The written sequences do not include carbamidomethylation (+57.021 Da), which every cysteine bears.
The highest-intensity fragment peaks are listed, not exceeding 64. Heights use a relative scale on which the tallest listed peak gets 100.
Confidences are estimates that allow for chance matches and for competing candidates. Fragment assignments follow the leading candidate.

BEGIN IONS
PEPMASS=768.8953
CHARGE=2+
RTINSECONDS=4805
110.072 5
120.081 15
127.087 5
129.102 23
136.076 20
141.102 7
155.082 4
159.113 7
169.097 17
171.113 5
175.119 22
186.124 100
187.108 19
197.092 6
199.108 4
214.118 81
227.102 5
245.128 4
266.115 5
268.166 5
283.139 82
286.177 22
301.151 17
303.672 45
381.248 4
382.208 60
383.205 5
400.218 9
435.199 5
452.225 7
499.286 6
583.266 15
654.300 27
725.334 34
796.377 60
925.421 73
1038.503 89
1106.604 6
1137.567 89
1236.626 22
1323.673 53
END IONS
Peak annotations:
mz,ion
175.119,y1 +R
452.225,y3 +NY
583.266,y4 +M
654.300,y5 +A
725.334,y6 +A
796.377,y7 +A
925.421,y8 +E
1038.503,y9 +I
1137.567,y10 +V
1236.626,y11 +V
1323.673,y12 +S
214.118,b2 +NV
301.151,b3 +S
400.218,b4 +V
499.286,b5 +V
435.199,y3-NH3
197.092,b2-NH3
283.139,b3-H2O
382.208,b4-H2O
186.124,a2
159.113,int VS-CO
169.097,int VS-H2O
187.108,int VS
268.166,int VSV-H2O
286.177,int VSV
136.076,Imm-Y
ID: NVSVVIEAAAMNYR, almost certain
Modified residues: none
Chemical formula: C66H109N19O21S
Monoisotopic mass: 1535.7766 Da
Precursor mass error: -0.4 ppm
Matched intensity: 87%
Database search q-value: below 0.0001
Protein: HPr kinase/phosphorylase (hprK, Q9ZA56)
Position in protein: 270-283
Precursor neutral mass: 1535.776 Da
Residues the ladder does not order: N1-V2, N12-Y13

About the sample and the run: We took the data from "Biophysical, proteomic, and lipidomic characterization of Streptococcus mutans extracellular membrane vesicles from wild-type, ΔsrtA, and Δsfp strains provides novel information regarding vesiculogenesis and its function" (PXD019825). The sample analysed here came from Streptococcus mutans serotype C. The sample: material: cytoplasmic membrane; medium: Terleckyj defined medium; genotype: wild type. Proteins were proteolysed with trypsin. Instrument: Q Exactive HF.